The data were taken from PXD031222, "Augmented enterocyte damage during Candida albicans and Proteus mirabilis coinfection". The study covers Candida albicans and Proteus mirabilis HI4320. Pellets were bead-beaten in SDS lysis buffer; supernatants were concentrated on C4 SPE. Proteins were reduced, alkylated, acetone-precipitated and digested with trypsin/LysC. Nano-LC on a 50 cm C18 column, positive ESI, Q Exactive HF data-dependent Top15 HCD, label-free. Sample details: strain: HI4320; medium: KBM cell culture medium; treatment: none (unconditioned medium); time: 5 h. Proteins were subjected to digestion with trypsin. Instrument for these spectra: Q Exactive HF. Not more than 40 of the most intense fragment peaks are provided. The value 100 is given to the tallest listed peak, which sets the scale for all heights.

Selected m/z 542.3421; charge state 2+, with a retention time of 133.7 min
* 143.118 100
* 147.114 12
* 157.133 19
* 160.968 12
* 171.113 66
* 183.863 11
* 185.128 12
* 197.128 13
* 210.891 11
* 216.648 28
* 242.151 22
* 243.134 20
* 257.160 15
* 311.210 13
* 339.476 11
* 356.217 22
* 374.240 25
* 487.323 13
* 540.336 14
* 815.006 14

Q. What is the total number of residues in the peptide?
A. A total of 10 residues.

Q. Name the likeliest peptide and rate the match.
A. GIALLELVQK (confidence 99%)

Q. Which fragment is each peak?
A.
143.118,a2
147.114,y1
157.133,int(IA-CO)
171.113,b2
185.128,int(IA)
242.151,b3
243.134,int(LE)
257.160,y2-H2O
356.217,int(LLE)
374.240,y3
487.323,y4

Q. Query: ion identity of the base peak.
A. The signal at m/z 143.118 is annotated a2: the first 2 residues (GI), charge 1+, minus CO.